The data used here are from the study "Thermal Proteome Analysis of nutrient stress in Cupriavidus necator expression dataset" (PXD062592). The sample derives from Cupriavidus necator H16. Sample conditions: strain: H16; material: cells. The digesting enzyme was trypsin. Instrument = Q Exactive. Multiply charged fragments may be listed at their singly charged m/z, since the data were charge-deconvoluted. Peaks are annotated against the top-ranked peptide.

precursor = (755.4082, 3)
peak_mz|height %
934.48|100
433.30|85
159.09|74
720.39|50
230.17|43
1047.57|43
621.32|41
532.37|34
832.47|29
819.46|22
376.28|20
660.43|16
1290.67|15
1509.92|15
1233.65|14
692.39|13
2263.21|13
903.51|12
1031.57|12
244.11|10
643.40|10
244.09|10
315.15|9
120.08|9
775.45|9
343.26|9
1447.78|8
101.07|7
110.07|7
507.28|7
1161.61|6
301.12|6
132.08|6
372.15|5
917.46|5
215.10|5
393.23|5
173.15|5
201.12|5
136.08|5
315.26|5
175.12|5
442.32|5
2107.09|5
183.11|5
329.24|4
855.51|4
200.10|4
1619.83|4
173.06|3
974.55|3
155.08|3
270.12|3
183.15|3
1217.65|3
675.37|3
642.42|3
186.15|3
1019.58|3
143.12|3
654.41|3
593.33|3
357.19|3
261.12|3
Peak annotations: 934.48 -> b6+, 433.30 -> y2+, 159.09 -> immonium W, 720.39 -> b4+, 230.17 -> tag ion, 1047.57 -> b7+, 621.32 -> b3+, 532.37 -> y3+, 832.47 -> y6+, 819.46 -> b5+, 376.28 -> y1+, 660.43 -> y4+, 1290.67 -> b9+, 1233.65 -> b8+, 692.39 -> a4+, 903.51 -> y7+, 1031.57 -> y9+, 244.11 -> internal WG, 643.40 -> y4-NH3+, 244.09 -> internal DQ, 315.15 -> internal WGA, 775.45 -> y5+, 101.07 -> immonium Q, 507.28 -> b2+, 301.12 -> internal GDQ, 372.15 -> internal AGDQ, 917.46 -> b6-NH3+, 215.10 -> internal VD, 393.23 -> b1+, 136.08 -> immonium Y, 200.10 -> internal GAA, 173.06 -> internal GD, 974.55 -> y8+, 1217.65 -> y10+, 642.42 -> y4-H2O+, 1019.58 -> a7+, 593.33 -> a3+, 357.19 -> internal IWG
What it could be:
- [+229.1629]-YNNVVDIWGAAGDQVGK[+229.1629], 0.99
Calculated monoisotopic mass: 2263.2003 Da; Matched intensity: 84%; Protein's organism: Cupriavidus necator